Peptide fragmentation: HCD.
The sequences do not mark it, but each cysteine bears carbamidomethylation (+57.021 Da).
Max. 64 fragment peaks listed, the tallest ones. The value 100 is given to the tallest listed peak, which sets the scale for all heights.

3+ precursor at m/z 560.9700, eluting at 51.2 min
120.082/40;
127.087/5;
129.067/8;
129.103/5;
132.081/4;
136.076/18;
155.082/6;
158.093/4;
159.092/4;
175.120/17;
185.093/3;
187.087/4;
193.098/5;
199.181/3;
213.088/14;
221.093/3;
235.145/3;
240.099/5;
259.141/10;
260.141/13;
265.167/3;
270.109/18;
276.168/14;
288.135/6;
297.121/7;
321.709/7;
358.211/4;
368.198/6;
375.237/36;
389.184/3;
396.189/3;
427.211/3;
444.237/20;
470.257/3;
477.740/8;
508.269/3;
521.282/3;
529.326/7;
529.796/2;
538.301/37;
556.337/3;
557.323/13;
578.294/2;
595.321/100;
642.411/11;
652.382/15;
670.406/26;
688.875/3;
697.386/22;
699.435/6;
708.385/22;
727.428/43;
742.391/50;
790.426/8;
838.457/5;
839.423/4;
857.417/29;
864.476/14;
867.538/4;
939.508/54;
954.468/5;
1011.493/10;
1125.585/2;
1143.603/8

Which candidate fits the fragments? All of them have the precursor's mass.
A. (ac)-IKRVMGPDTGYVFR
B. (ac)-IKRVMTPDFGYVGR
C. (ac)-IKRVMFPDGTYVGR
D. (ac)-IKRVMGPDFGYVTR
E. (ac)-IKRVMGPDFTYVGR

Option D, (ac)-IKRVMGPDFGYVTR.

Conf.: high
Peak assignments: y5 at 595.321, b8 at 939.508, y6 at 742.391, b6 at 727.428, imm. F at 120.082, y4 at 538.301, y3 at 375.237, y7 at 857.417, b5 at 670.406, int(RVMG) at 444.237, imm. Y at 136.076, int(GPD) at 270.109, y1 at 175.120, y2 at 276.168, int(PD) at 213.088, a5 at 642.411, y9 at 1011.493, y2-NH3 at 259.141, y8²⁺ at 477.740, b10 at 1143.603, a6 at 699.435, int(GP) at 155.082, int(GY-CO) at 193.098, int(GP-CO) at 127.087, y8 at 954.468, y3-NH3 at 358.211, y1-NH3 at 158.093, int(PD-CO) at 185.093, int(GY) at 221.093, b8²⁺ at 470.257, y5-NH3 at 578.294, b10-H2O at 1125.585